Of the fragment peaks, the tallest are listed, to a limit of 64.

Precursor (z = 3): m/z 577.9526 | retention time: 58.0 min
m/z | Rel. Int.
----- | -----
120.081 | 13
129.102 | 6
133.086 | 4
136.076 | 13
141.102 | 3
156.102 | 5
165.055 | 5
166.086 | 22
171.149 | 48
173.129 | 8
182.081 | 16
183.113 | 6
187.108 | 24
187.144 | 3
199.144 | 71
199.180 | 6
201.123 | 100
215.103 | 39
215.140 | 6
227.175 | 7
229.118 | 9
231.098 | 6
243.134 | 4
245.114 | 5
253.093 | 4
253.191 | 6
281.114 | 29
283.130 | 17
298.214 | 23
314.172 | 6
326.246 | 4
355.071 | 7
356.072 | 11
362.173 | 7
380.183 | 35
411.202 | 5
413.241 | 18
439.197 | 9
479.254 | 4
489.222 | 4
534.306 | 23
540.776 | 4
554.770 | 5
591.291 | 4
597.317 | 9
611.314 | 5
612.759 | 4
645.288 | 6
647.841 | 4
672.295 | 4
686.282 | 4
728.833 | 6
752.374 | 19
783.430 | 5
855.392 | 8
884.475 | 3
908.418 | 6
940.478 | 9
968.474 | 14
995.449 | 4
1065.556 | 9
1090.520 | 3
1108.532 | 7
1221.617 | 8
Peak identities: y1+ +Y (182.081); y2+ +T (283.130); y9+ (1065.556); y13++ (752.374); b2+ +DI (229.118); a2+ (201.123); SVDH internal (439.197); immonium Y (136.076)
Shortlist: {"DISVDHPDEKSIITY": "good, 90%"}
Elemental formula: C76H118N18O28 | Calculated monoisotopic mass: 1730.8363 Da | Precursor mass error: -0.2 ppm | Intensity explained: 24% | Bond coverage: 4 of 14 | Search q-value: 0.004 | Specificity: one end was not made by the enzyme | Stretches of unproven order: D1-I2, S3-H6, P7-I13

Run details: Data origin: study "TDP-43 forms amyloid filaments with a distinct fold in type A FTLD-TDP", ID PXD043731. The sample is from Homo sapiens. Digestion was done with chymotrypsin. Precursors were fragmented using HCD; instrument: Orbitrap Eclipse.